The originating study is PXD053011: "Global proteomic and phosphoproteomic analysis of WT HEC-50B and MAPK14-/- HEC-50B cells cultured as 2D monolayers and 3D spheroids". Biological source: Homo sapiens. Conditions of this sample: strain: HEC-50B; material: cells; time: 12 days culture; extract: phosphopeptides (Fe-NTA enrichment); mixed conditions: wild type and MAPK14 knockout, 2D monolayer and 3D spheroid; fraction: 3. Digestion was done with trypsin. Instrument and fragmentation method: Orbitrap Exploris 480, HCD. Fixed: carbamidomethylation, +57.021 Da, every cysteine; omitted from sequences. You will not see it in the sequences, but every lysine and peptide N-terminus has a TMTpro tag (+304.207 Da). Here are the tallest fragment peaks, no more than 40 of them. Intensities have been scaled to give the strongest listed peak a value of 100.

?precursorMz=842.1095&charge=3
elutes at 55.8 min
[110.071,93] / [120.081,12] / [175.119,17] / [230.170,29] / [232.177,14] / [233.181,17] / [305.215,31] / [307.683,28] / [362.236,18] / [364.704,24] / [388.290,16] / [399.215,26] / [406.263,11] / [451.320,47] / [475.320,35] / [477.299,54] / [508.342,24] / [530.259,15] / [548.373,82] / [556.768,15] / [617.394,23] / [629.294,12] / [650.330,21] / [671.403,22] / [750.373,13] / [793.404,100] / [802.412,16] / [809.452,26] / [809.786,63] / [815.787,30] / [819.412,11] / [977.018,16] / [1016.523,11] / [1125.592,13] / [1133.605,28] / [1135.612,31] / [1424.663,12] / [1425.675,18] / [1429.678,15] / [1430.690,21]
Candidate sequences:
1. GLPEAEDS[+79.9663]PCRAPVLPK	90%
Mass error: +0.5 ppm | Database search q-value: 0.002 | Protein's organism: Homo sapiens
Matched peaks: intact tag = 305.215, b1+ = 362.236, y1+ = 451.320, b2+ = 475.320, y2+ = 548.373, y9++ = 671.403, prec-H3PO4+++ = 809.452, prec-H3PO4+++ M+1 = 809.786, b7+ = 1016.523